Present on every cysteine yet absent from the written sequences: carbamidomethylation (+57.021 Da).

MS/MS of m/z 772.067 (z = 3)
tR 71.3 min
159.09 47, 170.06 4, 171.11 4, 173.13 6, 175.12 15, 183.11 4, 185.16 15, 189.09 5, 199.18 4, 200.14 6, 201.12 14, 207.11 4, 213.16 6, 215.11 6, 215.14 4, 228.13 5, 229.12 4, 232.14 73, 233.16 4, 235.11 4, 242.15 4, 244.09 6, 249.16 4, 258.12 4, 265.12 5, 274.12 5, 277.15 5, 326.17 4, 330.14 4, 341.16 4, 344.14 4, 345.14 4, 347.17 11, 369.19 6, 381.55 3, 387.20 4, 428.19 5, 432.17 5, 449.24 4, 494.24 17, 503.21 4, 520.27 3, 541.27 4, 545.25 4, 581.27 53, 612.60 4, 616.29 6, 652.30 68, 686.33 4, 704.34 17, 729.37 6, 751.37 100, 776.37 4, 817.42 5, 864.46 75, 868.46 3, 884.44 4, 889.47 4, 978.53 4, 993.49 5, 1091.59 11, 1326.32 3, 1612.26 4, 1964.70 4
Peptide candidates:
1. LSWATYLASTENIIVASFDGR	0.99
PTMs: none | Chemical formula: C105H160N26O33 | Calculated monoisotopic mass: 2313.1641 Da | Share of listed intensity explained: 85% | Measured neutral mass: 2313.179 Da
Fragment annotation: imm. W 159.09, VA internal 171.11, a2 173.13, y1 175.12, b2-H2O 183.11, IV-CO internal 185.16, ST internal 189.09, NI-CO internal 200.14, b2 201.12, SF-CO internal 207.11, IV internal 213.16, y2-NH3 215.11, NI internal 228.13, y2 232.14, SF internal 235.11, EN internal 244.09, YL-CO internal 249.16, WA internal 258.12, TY internal 265.12, SW internal 274.12, YL internal 277.15, y3-NH3 330.14, TEN internal 345.14, y3 347.17, b3-H2O 369.19, b3 387.20, STEN internal 432.17, ATYL internal 449.24, y4 494.24, b5-H2O 541.27, y5 581.27, y6 652.30, b6-H2O 704.34, y7 751.37, b7-H2O 817.42, y8 864.46, y10 1091.59

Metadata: The proteins had been digested by trypsin. Fragment spectra were generated by HCD and measured on Q Exactive.